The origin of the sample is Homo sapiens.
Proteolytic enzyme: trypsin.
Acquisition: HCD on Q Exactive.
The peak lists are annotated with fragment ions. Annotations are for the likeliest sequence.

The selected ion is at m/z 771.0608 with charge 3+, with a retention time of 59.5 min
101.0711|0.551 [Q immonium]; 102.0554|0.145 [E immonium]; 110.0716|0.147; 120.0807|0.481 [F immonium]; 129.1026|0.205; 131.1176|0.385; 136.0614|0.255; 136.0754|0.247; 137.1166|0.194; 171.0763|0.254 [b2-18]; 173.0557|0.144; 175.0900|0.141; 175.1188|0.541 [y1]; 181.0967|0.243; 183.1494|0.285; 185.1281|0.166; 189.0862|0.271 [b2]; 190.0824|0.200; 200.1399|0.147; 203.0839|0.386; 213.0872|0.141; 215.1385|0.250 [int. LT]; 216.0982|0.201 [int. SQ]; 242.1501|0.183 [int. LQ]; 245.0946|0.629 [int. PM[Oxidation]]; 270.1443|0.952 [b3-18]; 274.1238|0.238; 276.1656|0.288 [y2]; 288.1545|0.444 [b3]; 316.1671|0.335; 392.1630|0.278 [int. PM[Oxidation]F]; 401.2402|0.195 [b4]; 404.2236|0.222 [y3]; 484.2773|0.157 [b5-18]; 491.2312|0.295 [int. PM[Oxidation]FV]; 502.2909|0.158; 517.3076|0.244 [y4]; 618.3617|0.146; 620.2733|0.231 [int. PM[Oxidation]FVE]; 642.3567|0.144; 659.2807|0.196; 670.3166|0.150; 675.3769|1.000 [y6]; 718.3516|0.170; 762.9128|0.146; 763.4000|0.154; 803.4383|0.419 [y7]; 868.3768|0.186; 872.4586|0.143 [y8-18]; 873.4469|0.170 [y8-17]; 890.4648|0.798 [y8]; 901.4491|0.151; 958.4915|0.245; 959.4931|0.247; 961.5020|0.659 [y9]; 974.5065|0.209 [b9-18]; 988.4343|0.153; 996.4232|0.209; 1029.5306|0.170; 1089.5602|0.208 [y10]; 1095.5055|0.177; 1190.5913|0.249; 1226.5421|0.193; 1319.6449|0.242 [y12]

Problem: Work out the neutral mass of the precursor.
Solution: M = (m/z − 1.00728) × 3 = 2310.161 Da.

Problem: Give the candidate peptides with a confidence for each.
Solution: STVLTPM[Oxidation]FVETQASQGTLQTR (secure, 99%)